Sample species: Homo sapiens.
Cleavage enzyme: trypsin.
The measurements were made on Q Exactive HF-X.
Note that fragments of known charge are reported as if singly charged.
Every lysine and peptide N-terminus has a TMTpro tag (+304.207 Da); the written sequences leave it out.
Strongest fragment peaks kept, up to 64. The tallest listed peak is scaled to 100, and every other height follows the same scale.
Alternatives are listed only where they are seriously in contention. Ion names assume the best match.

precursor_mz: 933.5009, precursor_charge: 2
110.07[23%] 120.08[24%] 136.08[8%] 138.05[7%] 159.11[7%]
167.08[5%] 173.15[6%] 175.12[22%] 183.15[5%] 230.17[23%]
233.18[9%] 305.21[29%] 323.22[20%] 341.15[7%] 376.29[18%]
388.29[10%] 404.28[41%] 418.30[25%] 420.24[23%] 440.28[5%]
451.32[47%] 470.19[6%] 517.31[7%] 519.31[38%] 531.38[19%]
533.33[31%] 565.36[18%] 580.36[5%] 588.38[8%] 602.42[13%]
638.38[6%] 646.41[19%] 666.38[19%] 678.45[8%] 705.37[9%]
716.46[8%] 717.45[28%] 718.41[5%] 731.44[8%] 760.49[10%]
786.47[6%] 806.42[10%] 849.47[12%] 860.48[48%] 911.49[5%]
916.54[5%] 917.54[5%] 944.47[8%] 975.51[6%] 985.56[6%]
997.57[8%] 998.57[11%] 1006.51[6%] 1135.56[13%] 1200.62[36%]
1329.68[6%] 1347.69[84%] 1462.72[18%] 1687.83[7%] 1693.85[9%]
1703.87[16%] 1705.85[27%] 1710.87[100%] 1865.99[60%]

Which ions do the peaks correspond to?
120.08 is immonium F | 175.12 is y1 | 305.21 is intact tag | 341.15 is int. PQD | 376.29 is a1 | 404.28 is b1 | 470.19 is int. PQDQ[+0.9840] | 517.31 is y5 | 519.31 is b2 | 638.38 is a3 | 666.38 is b3 | 731.44 is y7 | 860.48 is y8 | 975.51 is y9 | 1006.51 is b6 | 1135.56 is b7 | 1200.62 is y11 | 1329.68 is y12-18 | 1347.69 is y12 | 1462.72 is y13 | 1865.99 is prec

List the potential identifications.
VDFPQDQ[+0.9840]LTALTGR - 99%

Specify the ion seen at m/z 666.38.
The ion b3 gives the peak at m/z 666.38; it corresponds to the first 3 residues (VDF), charge 1+.

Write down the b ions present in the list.
b1, b2, b3, b6 and b7.